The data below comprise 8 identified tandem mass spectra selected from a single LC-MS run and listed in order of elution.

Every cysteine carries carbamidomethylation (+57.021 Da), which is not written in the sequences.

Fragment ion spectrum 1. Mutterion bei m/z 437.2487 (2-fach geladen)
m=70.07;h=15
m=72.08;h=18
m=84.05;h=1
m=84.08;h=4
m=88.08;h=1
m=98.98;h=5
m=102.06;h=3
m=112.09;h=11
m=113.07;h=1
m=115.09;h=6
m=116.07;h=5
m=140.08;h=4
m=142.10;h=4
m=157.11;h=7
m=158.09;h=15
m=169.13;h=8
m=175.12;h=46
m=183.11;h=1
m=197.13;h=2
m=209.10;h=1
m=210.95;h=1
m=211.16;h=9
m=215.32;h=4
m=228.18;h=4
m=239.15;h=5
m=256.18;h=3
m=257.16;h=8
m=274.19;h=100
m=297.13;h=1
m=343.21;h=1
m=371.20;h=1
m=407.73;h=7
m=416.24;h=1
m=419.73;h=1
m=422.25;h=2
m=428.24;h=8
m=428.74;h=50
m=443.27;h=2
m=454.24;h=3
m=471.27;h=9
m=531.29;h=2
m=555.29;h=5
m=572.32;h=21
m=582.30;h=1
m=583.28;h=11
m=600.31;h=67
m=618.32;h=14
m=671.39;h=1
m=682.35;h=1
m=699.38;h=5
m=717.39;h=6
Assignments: 72.08 [V immonium] | 84.05 [E-18 immonium] | 102.06 [E immonium] | 112.09 [R-17 immonium] | 157.11 [y1-18] | 158.09 [y1-17] | 175.12 [y1] | 228.18 [a2] | 239.15 [b2-17] | 256.18 [b2] | 257.16 [y2-17] | 274.19 [y2] | 343.21 [b3] | 428.24 [precursor-18^2] | 428.74 [precursor-17^2] | 443.27 [a5] | 454.24 [b5-17] | 471.27 [b5] | 531.29 [y5] | 572.32 [a6] | 582.30 [b6-18] | 583.28 [b6-17] | 600.31 [b6] | 618.32 [y6] | 671.39 [a7] | 682.35 [b7-17] | 699.38 [b7] | 717.39 [y7]
Possible sequences: {"RVSGAEVR": "high, 99%"}
Modifications: none
Source protein: NAD-dependent epimerase/dehydratase domain-containing protein (FRAAL6652, Q0RBB1)

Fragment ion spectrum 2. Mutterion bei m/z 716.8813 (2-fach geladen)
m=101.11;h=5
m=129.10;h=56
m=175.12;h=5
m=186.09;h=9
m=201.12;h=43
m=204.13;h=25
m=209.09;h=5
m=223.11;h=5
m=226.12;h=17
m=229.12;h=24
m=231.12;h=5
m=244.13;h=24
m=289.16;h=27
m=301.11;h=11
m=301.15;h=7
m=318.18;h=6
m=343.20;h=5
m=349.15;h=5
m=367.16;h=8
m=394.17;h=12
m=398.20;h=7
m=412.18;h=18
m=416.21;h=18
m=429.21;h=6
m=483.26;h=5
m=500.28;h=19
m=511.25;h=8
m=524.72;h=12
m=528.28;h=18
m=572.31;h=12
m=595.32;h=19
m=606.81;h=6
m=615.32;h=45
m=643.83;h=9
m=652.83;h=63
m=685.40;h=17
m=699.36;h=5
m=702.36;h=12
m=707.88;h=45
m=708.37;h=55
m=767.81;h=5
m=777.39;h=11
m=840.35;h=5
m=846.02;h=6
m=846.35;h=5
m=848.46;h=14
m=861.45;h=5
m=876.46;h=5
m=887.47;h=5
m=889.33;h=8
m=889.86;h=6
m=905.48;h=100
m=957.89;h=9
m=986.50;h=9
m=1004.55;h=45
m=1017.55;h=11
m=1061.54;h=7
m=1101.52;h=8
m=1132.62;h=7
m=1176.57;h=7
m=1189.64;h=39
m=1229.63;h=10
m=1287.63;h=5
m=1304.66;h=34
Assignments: 101.11 [a1] | 129.10 [y1-18] | 186.09 [internal GQ] | 204.13 [y2] | 226.12 [b2-18] | 244.13 [b2] | 301.11 [internal DGQ] | 301.15 [b3] | 398.20 [y4-18] | 412.18 [b4-17] | 416.21 [y4] | 429.21 [b4] | 500.28 [a5] | 511.25 [b5-17] | 528.28 [b5] | 572.31 [y5] | 595.32 [y11^2] | 606.81 [b11-17^2] | 615.32 [b11^2] | 643.83 [b12^2] | 652.83 [y12^2] | 685.40 [y6] | 707.88 [precursor-18^2] | 708.37 [precursor-17^2] | 848.46 [y7] | 861.45 [b8] | 887.47 [y8-18] | 905.48 [y8] | 1004.55 [y9] | 1017.55 [b9] | 1132.62 [y10] | 1189.64 [y11] | 1229.63 [b11] | 1287.63 [y12-17] | 1304.66 [y12]
Possible sequences: {"KDGQVGYLRPDGK": "high, 99%"}
Modifications: none
Source protein: S-adenosylmethionine synthase (metK, Q0RF87)

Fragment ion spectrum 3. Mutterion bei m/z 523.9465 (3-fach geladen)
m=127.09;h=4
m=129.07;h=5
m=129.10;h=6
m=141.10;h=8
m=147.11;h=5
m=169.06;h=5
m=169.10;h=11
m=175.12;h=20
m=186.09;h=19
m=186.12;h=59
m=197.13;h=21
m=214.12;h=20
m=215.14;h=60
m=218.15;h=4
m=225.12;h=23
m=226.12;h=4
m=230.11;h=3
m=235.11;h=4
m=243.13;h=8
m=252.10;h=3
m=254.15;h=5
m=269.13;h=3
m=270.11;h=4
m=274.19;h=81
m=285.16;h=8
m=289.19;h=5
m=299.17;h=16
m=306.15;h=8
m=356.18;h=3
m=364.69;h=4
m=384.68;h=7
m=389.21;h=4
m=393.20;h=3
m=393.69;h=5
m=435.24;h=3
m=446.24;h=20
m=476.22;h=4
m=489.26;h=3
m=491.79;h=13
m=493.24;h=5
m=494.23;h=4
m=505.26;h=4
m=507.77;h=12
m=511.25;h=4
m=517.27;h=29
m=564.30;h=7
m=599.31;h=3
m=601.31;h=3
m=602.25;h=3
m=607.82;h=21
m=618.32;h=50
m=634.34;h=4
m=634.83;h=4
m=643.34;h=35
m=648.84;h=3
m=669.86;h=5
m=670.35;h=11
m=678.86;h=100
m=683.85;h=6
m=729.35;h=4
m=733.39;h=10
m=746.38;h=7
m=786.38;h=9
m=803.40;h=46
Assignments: 175.12 [y1] | 186.12 [a2] | 214.12 [b2] | 230.11 [internal AAS] | 285.16 [b3] | 435.24 [y3] | 507.77 [y9^2] | 564.30 [y10^2] | 599.31 [y11-17^2] | 607.82 [y11^2] | 634.34 [y12-18^2] | 634.83 [y12-17^2] | 643.34 [y12^2] | 669.86 [y13-18^2] | 670.35 [y13-17^2] | 678.86 [y13^2]
Possible sequences: {"NVAASLGHGTARPYR": "high, 99%"}
Modifications: none
Source protein: FAD-dependent dehydrogenase putative signal peptide (FRAAL4295, Q0RHT6)
Apparently also in the isolation window: ELGQTAGDVR (2+, m/z 523.27): 243.13 [b2] | 274.19 [y2] | 389.21 [y3] | 446.24 [y4] | 517.27 [y5] | 618.32 [y6] | 746.38 [y7] | 803.40 [y8]

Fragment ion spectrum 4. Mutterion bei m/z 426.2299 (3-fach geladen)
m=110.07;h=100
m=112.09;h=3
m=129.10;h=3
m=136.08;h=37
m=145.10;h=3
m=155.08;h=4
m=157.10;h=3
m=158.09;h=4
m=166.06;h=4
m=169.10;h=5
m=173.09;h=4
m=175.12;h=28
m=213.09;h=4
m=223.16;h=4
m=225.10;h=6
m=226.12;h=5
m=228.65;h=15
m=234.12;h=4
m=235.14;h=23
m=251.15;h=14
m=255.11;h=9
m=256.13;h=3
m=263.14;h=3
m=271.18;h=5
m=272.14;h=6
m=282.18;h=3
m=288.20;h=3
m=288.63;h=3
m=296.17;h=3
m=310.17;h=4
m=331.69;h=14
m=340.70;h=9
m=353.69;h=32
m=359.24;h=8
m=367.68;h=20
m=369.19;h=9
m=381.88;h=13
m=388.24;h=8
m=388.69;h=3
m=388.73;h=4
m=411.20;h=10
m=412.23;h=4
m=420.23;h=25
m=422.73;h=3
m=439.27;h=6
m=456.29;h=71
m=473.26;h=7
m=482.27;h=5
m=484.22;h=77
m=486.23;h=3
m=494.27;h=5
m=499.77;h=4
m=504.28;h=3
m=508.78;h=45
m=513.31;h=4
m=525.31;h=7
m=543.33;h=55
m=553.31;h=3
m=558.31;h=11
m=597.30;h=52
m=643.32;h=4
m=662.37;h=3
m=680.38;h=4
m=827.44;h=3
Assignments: 110.07 [H immonium] | 112.09 [R-17 immonium] | 158.09 [y1-17] | 169.10 [internal PA] | 175.12 [y1] | 213.09 [internal PD] | 223.16 [internal LH-28] | 225.10 [internal HS] | 228.65 [y4^2] | 251.15 [internal LH] | 255.11 [b2-17] | 256.13 [internal SPA] | 271.18 [y2-17] | 272.14 [b2] | 282.18 [internal PAL] | 288.20 [y2] | 331.69 [y6-18^2] | 340.70 [y6^2] | 359.24 [y3] | 367.68 [b6^2] | 369.19 [b3] | 411.20 [b7^2] | 420.23 [precursor-18^3] | 439.27 [y4-17] | 456.29 [y4] | 482.27 [internal RPDL] | 484.22 [b4] | 494.27 [y9-18^2] | 525.31 [y5-18] | 543.33 [y5] | 597.30 [b5] | 662.37 [y6-18] | 680.38 [y6]
Possible sequences: {"DRPDLHSPALR": "high, 99%"}
Modifications: none
Source protein: Acyl-CoA dehydrogenase (FRAAL0378, Q0RTP4)

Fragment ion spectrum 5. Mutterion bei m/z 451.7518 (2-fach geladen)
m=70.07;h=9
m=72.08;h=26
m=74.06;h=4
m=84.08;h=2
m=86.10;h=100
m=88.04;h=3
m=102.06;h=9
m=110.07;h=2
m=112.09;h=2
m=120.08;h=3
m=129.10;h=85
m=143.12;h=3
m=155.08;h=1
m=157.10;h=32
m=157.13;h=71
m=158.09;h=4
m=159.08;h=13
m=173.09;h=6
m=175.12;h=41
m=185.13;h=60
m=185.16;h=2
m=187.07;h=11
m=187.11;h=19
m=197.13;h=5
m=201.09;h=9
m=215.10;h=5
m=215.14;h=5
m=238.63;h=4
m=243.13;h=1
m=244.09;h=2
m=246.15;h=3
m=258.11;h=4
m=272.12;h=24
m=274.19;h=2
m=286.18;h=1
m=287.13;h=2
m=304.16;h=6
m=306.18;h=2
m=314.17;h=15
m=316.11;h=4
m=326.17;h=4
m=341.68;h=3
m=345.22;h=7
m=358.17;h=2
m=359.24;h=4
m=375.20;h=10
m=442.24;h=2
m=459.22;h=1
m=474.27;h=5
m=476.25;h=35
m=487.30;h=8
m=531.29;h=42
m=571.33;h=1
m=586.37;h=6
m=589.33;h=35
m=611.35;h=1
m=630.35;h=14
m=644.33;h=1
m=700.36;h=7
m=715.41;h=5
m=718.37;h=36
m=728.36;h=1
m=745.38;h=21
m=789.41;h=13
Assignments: 74.06 [T immonium] | 86.10 [L/I immonium] | 102.06 [E immonium] | 112.09 [R-17 immonium] | 155.08 [internal TA-18] | 157.13 [a2] | 158.09 [y1-17] | 173.09 [internal TA] | 175.12 [y1] | 185.13 [b2] | 197.13 [internal LT-18] | 201.09 [internal AE] | 215.14 [internal LT] | 238.63 [y4^2] | 243.13 [internal EL] | 286.18 [a3] | 287.13 [y2-17] | 304.16 [y2] | 314.17 [b3] | 358.17 [y3-17] | 375.20 [y3] | 459.22 [y4-17] | 476.25 [y4] | 571.33 [y5-18] | 589.33 [y5] | 700.36 [y6-18] | 718.37 [y6] | 789.41 [y7]
Possible sequences: {"LAELTAER": "high, 99%"}
Modifications: none
Source protein: Phenylalanine--tRNA ligase alpha subunit (pheS, Q0RFA3)
Apparently also in the isolation window: GVDVGEAVR (2+, m/z 451.24): 157.10 [b2] | 272.12 [b3] | 274.19 [y2] | 345.22 [y3] | 474.27 [y4] | 531.29 [y5] | 630.35 [y6] | 745.38 [y7]

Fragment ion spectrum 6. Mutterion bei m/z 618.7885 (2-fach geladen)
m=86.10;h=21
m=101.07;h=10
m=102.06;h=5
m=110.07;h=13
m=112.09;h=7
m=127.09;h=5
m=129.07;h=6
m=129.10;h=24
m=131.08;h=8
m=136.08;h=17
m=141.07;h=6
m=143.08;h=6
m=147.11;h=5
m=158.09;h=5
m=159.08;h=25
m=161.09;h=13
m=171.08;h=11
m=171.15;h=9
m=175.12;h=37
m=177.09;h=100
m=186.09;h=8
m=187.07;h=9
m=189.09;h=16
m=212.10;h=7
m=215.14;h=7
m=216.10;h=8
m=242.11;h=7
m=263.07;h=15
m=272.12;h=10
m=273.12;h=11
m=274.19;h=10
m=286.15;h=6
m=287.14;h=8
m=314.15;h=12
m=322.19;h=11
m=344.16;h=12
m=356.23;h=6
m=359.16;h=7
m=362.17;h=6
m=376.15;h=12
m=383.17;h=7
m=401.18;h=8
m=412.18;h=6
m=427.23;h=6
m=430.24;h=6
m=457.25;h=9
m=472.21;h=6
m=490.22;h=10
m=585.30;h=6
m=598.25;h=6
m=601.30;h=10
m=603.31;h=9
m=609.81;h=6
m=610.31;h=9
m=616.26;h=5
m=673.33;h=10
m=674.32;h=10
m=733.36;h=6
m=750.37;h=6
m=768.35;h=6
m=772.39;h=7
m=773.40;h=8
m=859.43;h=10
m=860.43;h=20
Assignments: 86.10 [L/I immonium] | 102.06 [E immonium] | 159.08 [y2-18] | 161.09 [a2] | 171.08 [b2-18] | 177.09 [y2] | 186.09 [internal GAG] | 189.09 [b2] | 216.10 [internal SAG] | 272.12 [b3-18] | 273.12 [internal GGAS] | 287.14 [y4-18] | 344.16 [y5-18] | 359.16 [b4-18] | 362.17 [y5] | 472.21 [y7-18] | 490.22 [y7] | 585.30 [y8-18] | 603.31 [y8] | 616.26 [b7-18]
Possible sequences: {"TSTSAGELGAGGASA": "fairly high, 90%"}
Modifications: none
Source protein: 2-amino-4-hydroxy-6-hydroxymethyldihydropteridine diphosphokinase (folK, Q0RB57)

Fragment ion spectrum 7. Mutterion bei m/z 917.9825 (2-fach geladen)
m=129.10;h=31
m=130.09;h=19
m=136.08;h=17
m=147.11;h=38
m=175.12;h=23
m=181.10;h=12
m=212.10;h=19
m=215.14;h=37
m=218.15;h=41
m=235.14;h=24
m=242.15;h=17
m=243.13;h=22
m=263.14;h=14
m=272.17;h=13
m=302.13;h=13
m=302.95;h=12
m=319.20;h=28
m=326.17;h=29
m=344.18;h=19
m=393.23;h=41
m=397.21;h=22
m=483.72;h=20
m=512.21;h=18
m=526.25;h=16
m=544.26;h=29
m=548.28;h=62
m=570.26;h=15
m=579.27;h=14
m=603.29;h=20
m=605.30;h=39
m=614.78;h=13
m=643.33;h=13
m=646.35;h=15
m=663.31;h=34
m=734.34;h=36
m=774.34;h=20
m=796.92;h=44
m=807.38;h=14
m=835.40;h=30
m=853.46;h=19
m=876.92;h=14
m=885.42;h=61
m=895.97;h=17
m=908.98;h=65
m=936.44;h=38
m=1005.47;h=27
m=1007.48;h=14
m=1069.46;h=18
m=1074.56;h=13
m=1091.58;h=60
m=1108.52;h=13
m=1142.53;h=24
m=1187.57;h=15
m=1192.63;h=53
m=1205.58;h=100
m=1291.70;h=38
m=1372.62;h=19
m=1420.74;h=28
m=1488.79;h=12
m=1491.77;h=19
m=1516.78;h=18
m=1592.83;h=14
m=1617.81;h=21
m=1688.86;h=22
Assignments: 129.10 [y1-18] | 130.09 [y1-17] | 136.08 [Y immonium] | 147.11 [y1] | 215.14 [a2] | 218.15 [y2] | 243.13 [b2] | 302.13 [internal TAE] | 319.20 [y3] | 326.17 [b3-18] | 344.18 [b3] | 397.21 [b4-18] | 526.25 [b5-18] | 544.26 [b5] | 643.33 [b6] | 646.35 [y12^2] | 796.92 [y15^2] | 853.46 [y16^2] | 908.98 [precursor-18^2] | 1074.56 [y10-17] | 1091.58 [y10] | 1192.63 [y11] | 1291.70 [y12] | 1420.74 [y13] | 1491.77 [y14] | 1516.78 [b14] | 1592.83 [y15] | 1617.81 [b15] | 1688.86 [b16]
Possible sequences: {"ELTAEVTPRPATSYTAK": "high, 99%"}
Modifications: none
Source protein: Sulfurtransferase (FRAAL0943, Q0RS56)

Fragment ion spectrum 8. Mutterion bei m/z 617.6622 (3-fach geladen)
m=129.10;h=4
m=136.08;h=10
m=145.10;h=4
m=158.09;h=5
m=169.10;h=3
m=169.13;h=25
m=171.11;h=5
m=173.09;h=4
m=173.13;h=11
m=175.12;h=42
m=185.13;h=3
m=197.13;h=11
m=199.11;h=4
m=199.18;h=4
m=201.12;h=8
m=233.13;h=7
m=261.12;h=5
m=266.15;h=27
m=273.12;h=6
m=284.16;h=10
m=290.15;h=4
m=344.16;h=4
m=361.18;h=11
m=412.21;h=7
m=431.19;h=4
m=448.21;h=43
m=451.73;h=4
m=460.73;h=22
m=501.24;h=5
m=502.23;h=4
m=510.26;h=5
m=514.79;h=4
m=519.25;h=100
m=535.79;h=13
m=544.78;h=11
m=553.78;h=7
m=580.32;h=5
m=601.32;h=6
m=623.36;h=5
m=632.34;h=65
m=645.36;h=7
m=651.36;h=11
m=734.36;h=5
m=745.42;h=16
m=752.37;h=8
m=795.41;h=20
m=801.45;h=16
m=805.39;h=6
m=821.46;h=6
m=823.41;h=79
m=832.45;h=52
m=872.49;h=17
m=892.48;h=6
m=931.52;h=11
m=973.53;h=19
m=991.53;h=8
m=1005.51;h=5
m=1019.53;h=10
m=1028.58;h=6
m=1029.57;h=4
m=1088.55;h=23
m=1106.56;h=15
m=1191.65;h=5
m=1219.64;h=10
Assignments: 158.09 [y1-17] | 169.10 [internal AP] | 169.13 [internal PV-28] | 173.13 [internal SL-28] | 175.12 [y1] | 185.13 [internal LA] | 197.13 [internal PV] | 201.12 [internal SL] | 266.15 [internal PVS-18] | 273.12 [y2-17] | 284.16 [internal PVS] | 290.15 [y2] | 344.16 [y3-17] | 361.18 [y3] | 412.21 [b9^2] | 431.19 [y4-17] | 448.21 [y4] | 451.73 [b10-18^2] | 460.73 [b10^2] | 501.24 [y5-18] | 502.23 [y5-17] | 510.26 [b11^2] | 514.79 [y10^2] | 519.25 [y5] | 544.78 [b12-18^2] | 553.78 [b12^2] | 580.32 [internal PRPASA] | 601.32 [b13-18^2] | 632.34 [y6] | 734.36 [b8-18] | 745.42 [y7] | 752.37 [b8] | 795.41 [a9] | 805.39 [b9-18] | 823.41 [b9] | 832.45 [y8] | 931.52 [y9] | 991.53 [a11] | 1019.53 [b11] | 1028.58 [y10] | 1088.55 [b12-18] | 1106.56 [b12] | 1191.65 [a13] | 1219.64 [b13]
Possible sequences: {"GDAPRPASAPVSLLASADR": "high, 99%"}
Modifications: none
Source protein: Iron-dependent repressor (dtxR, Q0RS91)

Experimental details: The sample was prepared from Frankia alni ACN14a. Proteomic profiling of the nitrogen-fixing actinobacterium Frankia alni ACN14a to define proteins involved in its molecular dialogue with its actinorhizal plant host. Sample conditions: strain: ACN14a. Cleaved with trypsin. The mass spectrometer used for acquisition was Q Exactive.